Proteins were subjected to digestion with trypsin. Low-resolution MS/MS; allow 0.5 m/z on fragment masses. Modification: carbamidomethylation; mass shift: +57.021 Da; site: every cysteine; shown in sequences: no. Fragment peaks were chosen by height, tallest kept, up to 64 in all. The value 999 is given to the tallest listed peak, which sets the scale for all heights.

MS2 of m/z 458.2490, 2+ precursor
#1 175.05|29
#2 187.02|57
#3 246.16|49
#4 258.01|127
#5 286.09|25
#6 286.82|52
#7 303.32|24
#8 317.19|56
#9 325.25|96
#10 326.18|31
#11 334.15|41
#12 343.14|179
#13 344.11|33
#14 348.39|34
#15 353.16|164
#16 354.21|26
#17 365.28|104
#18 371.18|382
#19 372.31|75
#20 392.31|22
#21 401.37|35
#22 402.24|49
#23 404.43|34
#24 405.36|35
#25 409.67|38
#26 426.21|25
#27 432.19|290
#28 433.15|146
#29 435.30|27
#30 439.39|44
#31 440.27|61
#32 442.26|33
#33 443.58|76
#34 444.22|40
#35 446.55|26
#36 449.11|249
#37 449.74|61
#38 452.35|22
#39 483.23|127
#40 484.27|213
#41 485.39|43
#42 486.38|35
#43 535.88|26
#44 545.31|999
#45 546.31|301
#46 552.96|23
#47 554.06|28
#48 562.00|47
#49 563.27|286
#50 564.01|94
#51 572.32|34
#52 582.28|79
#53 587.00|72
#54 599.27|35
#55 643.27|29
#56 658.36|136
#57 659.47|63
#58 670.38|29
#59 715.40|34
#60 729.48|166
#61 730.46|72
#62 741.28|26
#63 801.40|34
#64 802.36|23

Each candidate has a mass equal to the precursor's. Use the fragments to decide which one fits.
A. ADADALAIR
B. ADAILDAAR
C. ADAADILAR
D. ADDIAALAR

ADAILDAAR (B). Number of matched b and y ions: 8 for A, 15 for B, 11 for C and 8 for D.

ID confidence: 99%
Annotated peaks: 175.05 (y1), 246.16 (y2), 317.19 (y3), 432.19 (y4), 545.31 (y5), 658.36 (y6), 729.48 (y7), 365.28 (y7²⁺), 187.02 (b2), 258.01 (b3), 371.18 (b4), 484.27 (b5), 599.27 (b6), 670.38 (b7), 741.28 (b8), 353.16 (b4-H2O), 343.14 (a4), 449.11 (precursor-H2O²⁺), 354.21 (b4-H2O 13C), 372.31 (b4 13C), 485.39 (b5 13C), 546.31 (y5 13C), 659.47 (y6 13C), 730.46 (y7 13C)